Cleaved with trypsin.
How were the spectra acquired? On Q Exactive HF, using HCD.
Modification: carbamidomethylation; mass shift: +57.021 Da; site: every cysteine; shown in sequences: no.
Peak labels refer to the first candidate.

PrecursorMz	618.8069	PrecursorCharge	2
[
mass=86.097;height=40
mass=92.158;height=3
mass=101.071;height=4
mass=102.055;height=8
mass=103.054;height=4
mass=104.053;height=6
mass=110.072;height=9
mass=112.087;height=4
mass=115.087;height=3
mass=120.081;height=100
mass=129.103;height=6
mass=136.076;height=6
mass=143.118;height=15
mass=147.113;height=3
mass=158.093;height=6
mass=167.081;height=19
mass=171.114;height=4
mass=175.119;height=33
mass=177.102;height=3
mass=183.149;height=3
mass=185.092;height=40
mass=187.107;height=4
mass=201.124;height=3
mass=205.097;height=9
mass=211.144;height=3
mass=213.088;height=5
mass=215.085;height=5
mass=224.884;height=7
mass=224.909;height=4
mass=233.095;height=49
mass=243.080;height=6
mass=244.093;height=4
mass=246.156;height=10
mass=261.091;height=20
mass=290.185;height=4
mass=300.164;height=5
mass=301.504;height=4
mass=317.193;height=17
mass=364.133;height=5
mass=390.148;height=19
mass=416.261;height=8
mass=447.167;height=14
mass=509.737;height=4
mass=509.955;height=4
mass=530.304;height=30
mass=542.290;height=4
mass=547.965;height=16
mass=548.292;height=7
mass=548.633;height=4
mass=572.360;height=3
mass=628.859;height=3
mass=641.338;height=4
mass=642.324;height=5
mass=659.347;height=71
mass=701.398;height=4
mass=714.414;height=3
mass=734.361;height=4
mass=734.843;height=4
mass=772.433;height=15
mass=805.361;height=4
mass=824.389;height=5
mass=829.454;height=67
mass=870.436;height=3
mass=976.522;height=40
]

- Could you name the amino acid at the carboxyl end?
  R (arginine).

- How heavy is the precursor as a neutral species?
  First m/z − 1.00728, then × 2: 1235.599 Da.

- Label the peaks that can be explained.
  y1 +R at 175.12; y2 +A at 246.16; y3 +A at 317.19; y4 +V at 416.26; y5 +N at 530.30; y6 +E at 659.35; y7 +I at 772.43; y8 +G at 829.45; y9 +F at 976.52; b2 +EM at 261.09; y1-NH3 at 158.09; y3-NH3 at 300.16; y6-H2O at 641.34; y6-NH3 at 642.32; b2-H2O at 243.08; b3-H2O at 390.15; b4-H2O at 447.17; a1 at 102.06; a2 at 233.10; GI-CO internal at 143.12; GI internal at 171.11; FG-CO internal at 177.10; FG internal at 205.10; EN internal at 244.09; Imm-L/I at 86.10; Imm-M at 104.05; Imm-R-NH3 at 112.09; Imm-F at 120.08

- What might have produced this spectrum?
  EMFGIENVAAR
Estimated confidence: confident
Competing matches: none found

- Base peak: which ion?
  m/z 120.081: Imm-F, the immonium ion of phenylalanine.